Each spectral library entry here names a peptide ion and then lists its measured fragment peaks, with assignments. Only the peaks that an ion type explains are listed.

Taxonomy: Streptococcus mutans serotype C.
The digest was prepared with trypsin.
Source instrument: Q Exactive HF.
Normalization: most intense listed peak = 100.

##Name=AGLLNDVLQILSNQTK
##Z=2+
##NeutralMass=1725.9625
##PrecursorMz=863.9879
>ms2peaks
129.102;22 (y1-18), 147.113;13 (y1), 171.111;13 (internal GL), 201.123;16 (internal LS), 242.150;100 (b3),
329.146;21 (internal NDV), 343.161;16 (internal LND), 355.234;17 (b4), 490.259;18 (y4), 567.275;39 (b6-17),
577.298;91 (y5), 584.307;11 (b6), 666.337;12 (b7-17), 690.379;61 (y6), 803.457;40 (y7),
914.482;20 (y8-17), 931.509;41 (y8), 1044.600;98 (y9), 1143.656;15 (y10), 1258.685;18 (y11),
1372.724;53 (y12)
Match confidence: confident